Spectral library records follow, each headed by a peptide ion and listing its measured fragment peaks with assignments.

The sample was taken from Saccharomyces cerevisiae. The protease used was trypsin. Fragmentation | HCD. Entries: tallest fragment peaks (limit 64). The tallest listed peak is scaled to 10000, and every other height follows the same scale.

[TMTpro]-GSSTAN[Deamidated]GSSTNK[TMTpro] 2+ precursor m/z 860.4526
178.398=10000
897.494=6917 [y6]
1559.756=4860
823.410=4786 [b6]
1558.759=3254
1563.767=3034
230.169=2906
1562.760=2902
1012.520=2789 [y7]
178.391=2267
637.347=2016 [b4]
708.384=1761 [b5]
1358.661=1569 [y11]
753.444=1487 [y4]
451.318=1471 [y1]
1472.683=1303
1411.103=1286
1061.136=1282
545.133=1279
762.358=1234
1392.464=1181
242.546=1163
219.516=1117
256.898=1104
825.333=1034
362.236=1031 [b1]
479.822=998
192.818=960
191.407=949
216.226=944
140.643=910
236.492=847
142.284=736
121.986=699
113.227=695
115.260=596
Probability correct: 0.99